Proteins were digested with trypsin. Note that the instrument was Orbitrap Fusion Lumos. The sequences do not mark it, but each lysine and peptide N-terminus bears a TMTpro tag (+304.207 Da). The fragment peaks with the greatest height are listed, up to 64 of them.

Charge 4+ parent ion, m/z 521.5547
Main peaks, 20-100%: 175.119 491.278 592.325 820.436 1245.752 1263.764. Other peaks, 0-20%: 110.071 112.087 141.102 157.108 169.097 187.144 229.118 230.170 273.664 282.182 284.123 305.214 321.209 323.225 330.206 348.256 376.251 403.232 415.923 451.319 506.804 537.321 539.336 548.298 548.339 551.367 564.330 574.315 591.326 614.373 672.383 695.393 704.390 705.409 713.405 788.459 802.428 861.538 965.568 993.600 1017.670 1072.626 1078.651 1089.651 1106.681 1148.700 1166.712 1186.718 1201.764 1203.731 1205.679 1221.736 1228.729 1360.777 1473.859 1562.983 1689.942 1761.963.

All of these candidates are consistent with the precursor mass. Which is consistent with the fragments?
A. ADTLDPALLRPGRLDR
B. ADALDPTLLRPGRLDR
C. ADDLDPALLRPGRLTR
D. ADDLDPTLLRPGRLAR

It's A: ADTLDPALLRPGRLDR.

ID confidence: very high, 99%
Marked peaks:
- imm R-NH3, 112.087
- int PA-CO, 141.102
- y1-H2O, 157.108
- int PA, 169.097
- y1, 175.119
- int LD, 229.118
- int PAL, 282.182
- int DPA, 284.123
- intact tag, 305.214
- a1, 348.256
- b1, 376.251
- y3, 403.232
- b2, 491.278
- y9-H2O++, 539.336
- y9++, 548.339
- int PALLR, 551.367
- a3, 564.330
- b3-H2O, 574.315
- b3, 592.325
- y6-H2O, 695.393
- b4, 705.409
- y6, 713.405
- y14-NH3++, 788.459
- b5-H2O, 802.428
- b5, 820.436
- y8-NH3, 965.568
- y9-NH3, 1078.651
- y10-H2O, 1148.700
- y10, 1166.712
- y11-H2O, 1245.752
- y11, 1263.764
- y12-H2O, 1360.777
- y13-H2O, 1473.859
- y15-H2O, 1689.942